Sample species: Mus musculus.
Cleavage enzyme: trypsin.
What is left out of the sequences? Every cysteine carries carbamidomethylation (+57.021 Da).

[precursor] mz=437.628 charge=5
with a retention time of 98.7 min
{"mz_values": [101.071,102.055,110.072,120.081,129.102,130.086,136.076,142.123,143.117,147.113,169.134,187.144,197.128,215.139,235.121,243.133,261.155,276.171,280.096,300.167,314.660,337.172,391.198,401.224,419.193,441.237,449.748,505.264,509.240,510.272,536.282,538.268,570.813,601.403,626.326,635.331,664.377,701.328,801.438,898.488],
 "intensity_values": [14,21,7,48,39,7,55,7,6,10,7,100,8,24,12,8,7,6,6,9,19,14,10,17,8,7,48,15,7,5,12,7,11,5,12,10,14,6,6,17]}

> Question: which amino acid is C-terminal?
Lysine, written K.

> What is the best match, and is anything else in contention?
TIFKDFYELEPHKFQNK (near certain)

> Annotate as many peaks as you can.
a2 = 187.144, imm. Y = 136.076, y7²⁺ = 449.748, imm. F = 120.081, y1-H2O = 129.102, b2 = 215.139, imm. E = 102.055, y6²⁺ = 401.224, y7 = 898.488, y8-H2O²⁺ = 505.264, imm. Q = 101.071, y5 = 664.377, y10-H2O²⁺ = 626.326, y4 = 536.282, internal PH = 235.121, y9²⁺ = 570.813, y10²⁺ = 635.331, internal FKD = 391.198, y1 = 147.113, y7³⁺ = 300.167, internal EL = 243.133, b2-H2O = 197.128, imm. H = 110.072, internal FKDF = 538.268, y1-NH3 = 130.086, y7-NH3²⁺ = 441.237, y2 = 261.155, internal FK = 276.171, y6 = 801.438